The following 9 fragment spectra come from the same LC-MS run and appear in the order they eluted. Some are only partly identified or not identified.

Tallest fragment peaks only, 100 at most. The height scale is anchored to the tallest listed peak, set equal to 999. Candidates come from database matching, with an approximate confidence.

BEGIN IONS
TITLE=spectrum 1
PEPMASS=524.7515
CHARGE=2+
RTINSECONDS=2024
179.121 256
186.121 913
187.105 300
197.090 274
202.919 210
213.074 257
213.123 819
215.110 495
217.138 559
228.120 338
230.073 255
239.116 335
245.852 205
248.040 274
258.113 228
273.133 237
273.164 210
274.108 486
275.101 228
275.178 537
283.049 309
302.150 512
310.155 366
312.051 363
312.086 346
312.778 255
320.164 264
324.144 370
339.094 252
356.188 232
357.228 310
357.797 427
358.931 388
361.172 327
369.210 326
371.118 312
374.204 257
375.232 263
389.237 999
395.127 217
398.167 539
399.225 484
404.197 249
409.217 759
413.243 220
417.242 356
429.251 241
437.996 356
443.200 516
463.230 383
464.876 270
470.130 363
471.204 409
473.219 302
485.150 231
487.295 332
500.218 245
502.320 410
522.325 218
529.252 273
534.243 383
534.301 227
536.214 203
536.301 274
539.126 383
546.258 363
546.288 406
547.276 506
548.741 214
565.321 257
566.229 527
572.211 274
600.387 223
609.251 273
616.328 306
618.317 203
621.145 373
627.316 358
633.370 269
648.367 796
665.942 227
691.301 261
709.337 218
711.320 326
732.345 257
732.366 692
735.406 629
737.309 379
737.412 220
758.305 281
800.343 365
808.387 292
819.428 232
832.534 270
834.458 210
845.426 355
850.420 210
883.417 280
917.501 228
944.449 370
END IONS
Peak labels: b2 230.07, y3 389.24, y4 502.32, y5-NH3 616.33, y5 633.37, y7 819.43
Best match: NDDAMLIEK
Assignment confidence: about even

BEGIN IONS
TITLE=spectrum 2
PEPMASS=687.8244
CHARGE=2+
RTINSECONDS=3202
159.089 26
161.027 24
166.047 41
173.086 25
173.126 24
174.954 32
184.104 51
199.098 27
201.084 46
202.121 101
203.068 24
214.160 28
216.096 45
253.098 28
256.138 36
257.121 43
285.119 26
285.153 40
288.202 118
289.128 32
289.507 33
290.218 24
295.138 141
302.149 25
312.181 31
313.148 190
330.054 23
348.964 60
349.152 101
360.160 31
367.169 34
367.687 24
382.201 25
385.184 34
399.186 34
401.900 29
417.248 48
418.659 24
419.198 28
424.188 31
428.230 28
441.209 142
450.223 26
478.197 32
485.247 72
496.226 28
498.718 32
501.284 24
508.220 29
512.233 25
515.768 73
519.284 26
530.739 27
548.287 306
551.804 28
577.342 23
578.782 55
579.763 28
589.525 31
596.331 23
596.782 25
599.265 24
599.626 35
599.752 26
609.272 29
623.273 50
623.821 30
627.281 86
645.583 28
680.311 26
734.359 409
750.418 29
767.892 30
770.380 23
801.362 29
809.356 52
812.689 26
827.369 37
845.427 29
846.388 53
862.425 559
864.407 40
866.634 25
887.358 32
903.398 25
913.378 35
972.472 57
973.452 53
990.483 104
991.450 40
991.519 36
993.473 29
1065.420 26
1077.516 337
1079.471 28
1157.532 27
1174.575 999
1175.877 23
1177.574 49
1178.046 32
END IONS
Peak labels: immonium W 159.09, b2 201.08, y2 288.20, int. PSQ-H2O 295.14, int. PSQ 313.15, y5++ 367.69, y3 417.25, int. PSQQ 441.21, y4 548.29, y9-H2O++ 578.78, b6-H2O 623.27, y5 734.36, b7-H2O 809.36, b7 827.37, y6 862.43, y7-H2O 972.47, y7-NH3 973.45, y7 990.48, y8 1077.52, y9-NH3 1157.53, y9 1174.58
Best match: EAPSQQWMELR
Assignment confidence: almost certain
Theoretical neutral mass: 1373.6398 Da

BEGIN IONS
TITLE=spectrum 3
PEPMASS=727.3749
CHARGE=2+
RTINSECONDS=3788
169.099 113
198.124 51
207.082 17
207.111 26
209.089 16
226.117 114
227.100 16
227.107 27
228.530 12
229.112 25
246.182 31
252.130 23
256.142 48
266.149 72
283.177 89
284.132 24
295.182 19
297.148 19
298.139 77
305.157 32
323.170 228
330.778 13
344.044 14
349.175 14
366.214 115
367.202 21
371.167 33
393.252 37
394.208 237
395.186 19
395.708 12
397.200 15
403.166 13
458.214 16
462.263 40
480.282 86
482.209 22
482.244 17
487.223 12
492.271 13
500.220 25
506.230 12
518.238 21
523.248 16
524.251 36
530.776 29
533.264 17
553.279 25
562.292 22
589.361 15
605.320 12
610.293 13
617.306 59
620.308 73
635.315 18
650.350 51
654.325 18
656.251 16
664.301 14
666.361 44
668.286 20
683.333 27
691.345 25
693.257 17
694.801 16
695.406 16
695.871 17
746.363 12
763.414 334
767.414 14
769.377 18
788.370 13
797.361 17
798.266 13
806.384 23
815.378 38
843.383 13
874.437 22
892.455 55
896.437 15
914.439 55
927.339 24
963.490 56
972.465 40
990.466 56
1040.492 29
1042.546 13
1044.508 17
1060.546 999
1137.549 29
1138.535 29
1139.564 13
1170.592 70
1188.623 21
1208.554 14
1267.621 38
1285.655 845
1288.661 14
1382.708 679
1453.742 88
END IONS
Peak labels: b2 169.10, int. PQ-CO 198.12, int. PQ 226.12, y2 246.18, b3 266.15, int. PAE 298.14, int. PPQ 323.17, a4 366.21, y3 393.25, b4 394.21, y4-H2O 462.26, y4 480.28, y8++ 482.24, int. PWSF 518.24, int. PQPAE 523.25, y9++ 530.78, b6 562.29, int. PWSFV 617.31, int. PPQPAE 620.31, y5 666.36, y12-NH3++ 683.33, b7 691.35, y6 763.41, y7-H2O 874.44, y7 892.46, y8 963.49, y9-H2O 1042.55, y9 1060.55, y10-H2O 1170.59, y10 1188.62, b11 1208.55, y11 1285.66, y12 1382.71, p 1453.74
Best match: APPQPAEPWSFVK
Assignment confidence: almost certain
Theoretical neutral mass: 1452.7402 Da

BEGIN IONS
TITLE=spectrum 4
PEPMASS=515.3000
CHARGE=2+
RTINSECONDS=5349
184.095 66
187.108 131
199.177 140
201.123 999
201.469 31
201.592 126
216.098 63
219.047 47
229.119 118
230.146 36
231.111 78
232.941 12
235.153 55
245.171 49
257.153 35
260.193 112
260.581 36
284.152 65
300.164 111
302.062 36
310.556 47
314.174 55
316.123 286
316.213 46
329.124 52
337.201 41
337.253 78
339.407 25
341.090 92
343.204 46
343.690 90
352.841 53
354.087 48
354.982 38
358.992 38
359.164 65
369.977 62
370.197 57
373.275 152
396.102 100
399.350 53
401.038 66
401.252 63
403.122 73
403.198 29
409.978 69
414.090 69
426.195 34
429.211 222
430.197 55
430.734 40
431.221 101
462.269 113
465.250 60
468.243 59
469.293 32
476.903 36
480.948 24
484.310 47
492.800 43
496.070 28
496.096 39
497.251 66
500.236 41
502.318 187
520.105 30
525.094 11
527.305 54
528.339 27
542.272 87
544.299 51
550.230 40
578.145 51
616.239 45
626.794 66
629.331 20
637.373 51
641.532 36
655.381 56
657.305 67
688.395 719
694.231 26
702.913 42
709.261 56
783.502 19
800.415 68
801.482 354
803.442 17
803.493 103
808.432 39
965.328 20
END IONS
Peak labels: a2 201.12, b2 229.12, y2 260.19, y3 373.28, y6++ 401.25, int. IWE 429.21, y4-H2O 484.31, y4 502.32, b5 657.31, y5 688.40, y6 801.48
Best match: DLIWEILK
Assignment confidence: almost certain
Theoretical neutral mass: 1028.5906 Da

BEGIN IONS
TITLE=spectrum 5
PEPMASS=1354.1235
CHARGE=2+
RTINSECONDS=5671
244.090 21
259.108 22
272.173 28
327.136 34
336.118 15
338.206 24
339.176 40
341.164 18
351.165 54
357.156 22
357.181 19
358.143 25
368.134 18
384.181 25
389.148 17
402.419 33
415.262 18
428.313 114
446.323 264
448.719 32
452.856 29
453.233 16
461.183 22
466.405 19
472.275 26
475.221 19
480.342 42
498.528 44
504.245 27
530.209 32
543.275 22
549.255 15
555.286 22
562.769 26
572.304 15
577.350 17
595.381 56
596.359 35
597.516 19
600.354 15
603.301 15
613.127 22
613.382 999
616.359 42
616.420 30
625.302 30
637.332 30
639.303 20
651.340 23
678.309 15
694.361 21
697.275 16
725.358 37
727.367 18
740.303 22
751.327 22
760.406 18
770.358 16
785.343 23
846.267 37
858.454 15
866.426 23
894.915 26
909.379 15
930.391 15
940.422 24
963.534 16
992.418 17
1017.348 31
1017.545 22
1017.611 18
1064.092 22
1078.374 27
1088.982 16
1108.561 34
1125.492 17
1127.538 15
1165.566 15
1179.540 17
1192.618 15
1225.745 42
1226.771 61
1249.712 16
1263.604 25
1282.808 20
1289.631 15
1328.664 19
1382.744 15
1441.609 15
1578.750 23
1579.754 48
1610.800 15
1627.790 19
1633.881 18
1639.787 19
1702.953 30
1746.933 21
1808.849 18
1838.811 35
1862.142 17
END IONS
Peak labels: no ion series assigned
Best match: none found

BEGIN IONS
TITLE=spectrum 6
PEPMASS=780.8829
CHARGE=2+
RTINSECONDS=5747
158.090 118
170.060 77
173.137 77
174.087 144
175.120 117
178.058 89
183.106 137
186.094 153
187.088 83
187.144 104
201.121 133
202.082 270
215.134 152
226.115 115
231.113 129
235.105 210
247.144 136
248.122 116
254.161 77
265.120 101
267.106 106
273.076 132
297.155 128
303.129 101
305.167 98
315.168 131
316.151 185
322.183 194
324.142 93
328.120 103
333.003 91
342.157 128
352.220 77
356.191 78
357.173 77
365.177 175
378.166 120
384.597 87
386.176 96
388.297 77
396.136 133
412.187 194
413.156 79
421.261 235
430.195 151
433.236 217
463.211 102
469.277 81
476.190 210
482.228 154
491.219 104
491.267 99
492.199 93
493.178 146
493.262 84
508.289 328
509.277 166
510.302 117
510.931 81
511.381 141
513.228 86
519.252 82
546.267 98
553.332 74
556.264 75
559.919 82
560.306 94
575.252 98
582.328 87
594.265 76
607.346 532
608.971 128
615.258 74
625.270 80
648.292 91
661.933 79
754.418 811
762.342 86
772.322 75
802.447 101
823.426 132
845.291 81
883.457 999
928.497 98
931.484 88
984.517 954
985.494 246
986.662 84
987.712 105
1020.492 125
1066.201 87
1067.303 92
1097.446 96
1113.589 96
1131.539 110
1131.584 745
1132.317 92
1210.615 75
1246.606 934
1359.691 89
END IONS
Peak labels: y1-NH3 158.09, a2 174.09, y1 175.12, int. SL 201.12, b2 202.08, int. FV 247.14, b3-H2O 297.16, b3 315.17, int. SLD 316.15, y2 322.18, int. FTE 378.17, b4-H2O 412.19, y3 421.26, b4 430.20, y7-H2O++ 433.24, y4-NH3 491.27, y4 508.29, y5 607.35, y6 754.42, y7 883.46, y8 984.52, y9-H2O 1113.59, y9 1131.58, y10 1246.61, y11 1359.69
Best match: NSLDFTEFVSVFR
Assignment confidence: almost certain
Theoretical neutral mass: 1559.7620 Da | Organism: Rattus norvegicus

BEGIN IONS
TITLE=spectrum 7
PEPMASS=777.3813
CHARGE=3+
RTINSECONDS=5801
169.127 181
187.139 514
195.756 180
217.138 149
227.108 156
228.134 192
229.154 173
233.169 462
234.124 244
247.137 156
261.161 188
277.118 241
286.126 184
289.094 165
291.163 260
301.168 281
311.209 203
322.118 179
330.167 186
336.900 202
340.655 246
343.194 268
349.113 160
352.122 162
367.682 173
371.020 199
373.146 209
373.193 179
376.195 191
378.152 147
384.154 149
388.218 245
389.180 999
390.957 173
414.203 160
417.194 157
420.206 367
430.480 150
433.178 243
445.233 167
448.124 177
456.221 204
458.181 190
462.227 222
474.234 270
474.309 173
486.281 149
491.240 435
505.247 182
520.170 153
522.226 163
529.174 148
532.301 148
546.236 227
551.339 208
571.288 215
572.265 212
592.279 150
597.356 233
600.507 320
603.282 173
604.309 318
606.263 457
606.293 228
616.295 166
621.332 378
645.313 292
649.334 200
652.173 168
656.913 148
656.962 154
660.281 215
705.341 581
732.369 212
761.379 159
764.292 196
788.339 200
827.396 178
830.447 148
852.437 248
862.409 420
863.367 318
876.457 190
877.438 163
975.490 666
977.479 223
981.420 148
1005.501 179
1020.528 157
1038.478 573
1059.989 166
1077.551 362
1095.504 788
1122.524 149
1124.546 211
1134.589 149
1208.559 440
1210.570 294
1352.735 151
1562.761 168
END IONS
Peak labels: a2 187.14, int. IGG 228.13, y3 291.16, b3 343.19, int. PYQ 389.18, y4 420.21, b4-H2O 456.22, b4 474.23, y5 491.24, b5 571.29, y6 606.26, int. PYQLF 649.33, y7 705.34, b7 862.41, b8 975.49, y10 1038.48, y11 1095.50, y12 1208.56
Best match: TLQMPYQLFIGGEFVDAEGSK
Assignment confidence: almost certain
Theoretical neutral mass: 2329.1300 Da | Organism: Rattus norvegicus

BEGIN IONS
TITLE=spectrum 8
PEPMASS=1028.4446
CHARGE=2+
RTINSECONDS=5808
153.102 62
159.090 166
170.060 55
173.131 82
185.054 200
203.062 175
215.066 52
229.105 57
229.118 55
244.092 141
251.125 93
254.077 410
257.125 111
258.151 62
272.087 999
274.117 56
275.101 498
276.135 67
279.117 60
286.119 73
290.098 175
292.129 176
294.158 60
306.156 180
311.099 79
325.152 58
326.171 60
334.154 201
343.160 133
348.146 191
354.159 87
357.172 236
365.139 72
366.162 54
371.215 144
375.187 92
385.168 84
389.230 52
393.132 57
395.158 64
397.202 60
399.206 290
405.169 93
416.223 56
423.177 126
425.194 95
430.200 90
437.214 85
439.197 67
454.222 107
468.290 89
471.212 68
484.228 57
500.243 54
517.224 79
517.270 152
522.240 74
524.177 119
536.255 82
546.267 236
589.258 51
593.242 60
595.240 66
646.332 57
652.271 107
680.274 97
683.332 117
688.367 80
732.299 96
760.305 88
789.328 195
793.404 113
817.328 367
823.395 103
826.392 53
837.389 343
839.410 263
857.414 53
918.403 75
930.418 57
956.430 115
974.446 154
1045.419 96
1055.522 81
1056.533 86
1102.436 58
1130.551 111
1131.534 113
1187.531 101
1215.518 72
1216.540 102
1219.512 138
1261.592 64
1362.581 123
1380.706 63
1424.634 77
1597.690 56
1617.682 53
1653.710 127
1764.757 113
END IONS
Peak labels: immonium W 159.09, b2-H2O 185.05, b3-H2O 272.09, y2-H2O 274.12, int. PMG 286.12, b3 290.10, y2 292.13, int. GVH 294.16, int. LGGD 343.16, int. HPM 366.16, b4-H2O 385.17, int. PMGL 399.21, int. HPMG 423.18, int. MGVH 425.19, y3 439.20, b6 517.22, y7 837.39, y17-H2O++ 918.40, y8-H2O 956.43, y8 974.45, y9-H2O 1055.52, y9-H2O isotope 1056.53, y10 1130.55, b12 1219.51, y11 1261.59, y12 1424.63, b16 1617.68, y15 1653.71, b17 1764.76
Best match: DSSLGGDYMGVHPMGLFWS
Assignment confidence: almost certain
Theoretical neutral mass: 2054.8866 Da | Organism: Rattus norvegicus

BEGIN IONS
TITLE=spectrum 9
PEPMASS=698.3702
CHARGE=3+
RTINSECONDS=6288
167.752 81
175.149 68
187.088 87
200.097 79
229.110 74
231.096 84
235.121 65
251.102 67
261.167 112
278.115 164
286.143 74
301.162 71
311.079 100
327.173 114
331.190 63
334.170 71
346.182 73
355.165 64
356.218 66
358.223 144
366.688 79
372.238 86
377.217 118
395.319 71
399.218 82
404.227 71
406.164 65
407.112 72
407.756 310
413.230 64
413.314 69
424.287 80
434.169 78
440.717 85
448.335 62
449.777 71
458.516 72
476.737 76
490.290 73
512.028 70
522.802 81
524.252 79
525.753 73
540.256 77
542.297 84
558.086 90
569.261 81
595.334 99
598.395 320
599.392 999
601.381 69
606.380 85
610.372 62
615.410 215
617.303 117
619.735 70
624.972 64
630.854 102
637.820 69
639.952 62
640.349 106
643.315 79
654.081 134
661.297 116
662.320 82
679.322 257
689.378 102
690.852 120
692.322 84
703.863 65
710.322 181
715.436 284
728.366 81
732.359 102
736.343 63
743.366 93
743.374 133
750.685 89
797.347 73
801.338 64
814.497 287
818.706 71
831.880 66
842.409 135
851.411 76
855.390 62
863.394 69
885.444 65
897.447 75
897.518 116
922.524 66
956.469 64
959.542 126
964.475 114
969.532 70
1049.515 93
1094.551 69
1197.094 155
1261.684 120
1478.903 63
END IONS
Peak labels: no ion series assigned
Best match: not identified

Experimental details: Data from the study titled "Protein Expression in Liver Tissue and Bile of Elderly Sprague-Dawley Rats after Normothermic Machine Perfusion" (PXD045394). Taxonomy: Rattus norvegicus. The sample: strain: Sprague-Dawley; material: liver tissue. The proteins underwent trypsin digestion. Instrument of acquisition: impact II.